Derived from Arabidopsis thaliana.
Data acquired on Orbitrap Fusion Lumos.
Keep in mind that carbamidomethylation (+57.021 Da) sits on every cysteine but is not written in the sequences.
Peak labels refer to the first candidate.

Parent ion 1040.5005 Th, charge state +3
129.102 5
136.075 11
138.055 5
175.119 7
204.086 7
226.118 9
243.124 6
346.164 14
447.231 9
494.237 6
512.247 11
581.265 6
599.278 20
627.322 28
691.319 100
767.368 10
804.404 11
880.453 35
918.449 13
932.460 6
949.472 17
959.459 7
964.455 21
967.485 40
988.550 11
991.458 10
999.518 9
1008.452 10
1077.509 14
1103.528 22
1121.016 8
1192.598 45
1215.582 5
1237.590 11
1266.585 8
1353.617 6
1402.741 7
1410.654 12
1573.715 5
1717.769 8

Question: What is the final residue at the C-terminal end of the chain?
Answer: R, arginine.

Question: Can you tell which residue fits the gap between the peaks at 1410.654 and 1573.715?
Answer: Delta = 163.061; match: tyrosine (Y) (residue mass 163.063).

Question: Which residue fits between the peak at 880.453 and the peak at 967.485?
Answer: With a residue mass of 87.032, serine (S) matches the gap of 87.032.

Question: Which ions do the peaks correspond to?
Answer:
ion	m/z
y1 +R	175.119
y4 +GSQ	447.231
y6 +PM[Oxidation]	691.319
y6++	346.164
y7 +I	804.404
y8 +N	918.449
y10 +GQ	1103.528
y11 +Y	1266.585
y12 +S	1353.617
y13 +G	1410.654
y14 +Y	1573.715
y16 +GS	1717.769
y18++ +PL	964.455
b5	512.247
b6 +S	599.278
b8 +PA	767.368
b9 +L	880.453
b10 +S	967.485
b12 +PQ	1192.598
b14 +PL	1402.741
y6-CH4SO	627.322
y18-CH4SO++	932.460
b5-H2O	494.237
b6-H2O	581.265
b10-H2O	949.472
PQ internal	226.118
immonium Y	136.075

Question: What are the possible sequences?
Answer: HSSSISPALSPQPLGSYGSYGQNIPM[Oxidation]GSQR [99%]

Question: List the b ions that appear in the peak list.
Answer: b5, b6, b8, b9, b10, b12 and b14.

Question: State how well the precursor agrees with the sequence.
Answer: The calculated m/z is 1040.4999, so the error is +0.6 ppm.

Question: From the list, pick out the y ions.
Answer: y1, y4, y6, y7, y8, y10, y11, y12, y13, y14, y16 and y18.

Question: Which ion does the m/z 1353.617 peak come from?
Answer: At m/z 1353.617: y12, corresponding to the last 12 residues (SYGQNIPMGSQR), charge 1+.